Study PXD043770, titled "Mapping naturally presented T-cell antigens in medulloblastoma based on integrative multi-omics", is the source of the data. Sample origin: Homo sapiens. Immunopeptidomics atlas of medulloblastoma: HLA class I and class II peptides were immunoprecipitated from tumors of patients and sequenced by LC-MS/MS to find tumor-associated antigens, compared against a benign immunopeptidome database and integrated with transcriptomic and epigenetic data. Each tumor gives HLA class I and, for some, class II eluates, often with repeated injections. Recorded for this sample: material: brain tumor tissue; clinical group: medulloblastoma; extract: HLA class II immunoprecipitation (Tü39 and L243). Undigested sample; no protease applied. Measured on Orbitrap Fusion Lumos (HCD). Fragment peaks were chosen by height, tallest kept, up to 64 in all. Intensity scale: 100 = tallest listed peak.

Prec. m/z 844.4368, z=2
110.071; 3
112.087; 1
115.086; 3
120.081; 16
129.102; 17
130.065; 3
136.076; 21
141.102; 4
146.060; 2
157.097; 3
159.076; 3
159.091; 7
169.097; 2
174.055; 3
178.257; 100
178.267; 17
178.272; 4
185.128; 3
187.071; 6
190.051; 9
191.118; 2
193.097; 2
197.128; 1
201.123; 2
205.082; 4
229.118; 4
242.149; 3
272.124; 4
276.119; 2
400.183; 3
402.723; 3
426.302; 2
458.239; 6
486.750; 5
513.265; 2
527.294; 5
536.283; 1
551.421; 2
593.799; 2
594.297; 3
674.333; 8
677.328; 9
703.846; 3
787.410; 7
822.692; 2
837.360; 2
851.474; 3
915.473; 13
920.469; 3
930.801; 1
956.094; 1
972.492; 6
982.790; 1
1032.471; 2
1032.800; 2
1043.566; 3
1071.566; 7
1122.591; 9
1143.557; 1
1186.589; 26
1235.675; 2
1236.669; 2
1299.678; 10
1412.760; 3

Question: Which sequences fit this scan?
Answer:
1) DARALM[Oxidation]LQGVDLLADA	near certain

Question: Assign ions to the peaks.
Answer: 112.087 -> imm. R-NH3, 159.076 -> a2, 187.071 -> b2, 205.082 -> y2, 272.124 -> internal GVD, 276.119 -> y3, 400.183 -> internal QGVD, 458.239 -> b8++, 486.750 -> b9++, 527.294 -> b5, 536.283 -> b10++, 593.799 -> b11++, 674.333 -> b6, 787.410 -> b7, 851.474 -> b8-CH4SO, 915.473 -> b8, 972.492 -> b9, 1043.566 -> a10, 1071.566 -> b10, 1122.591 -> b11-CH4SO, 1186.589 -> b11, 1235.675 -> b12-CH4SO, 1236.669 -> b12-CH4SO iso1, 1299.678 -> b12, 1412.760 -> b13

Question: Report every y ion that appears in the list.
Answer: y2 and y3.

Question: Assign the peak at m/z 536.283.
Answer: m/z 536.283 = b10++; the first 10 residues (DARALMLQGV), charge 2+.

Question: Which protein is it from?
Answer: 60 kDa heat shock protein, mitochondrial (HSPD1, P10809), residues 35 to 50.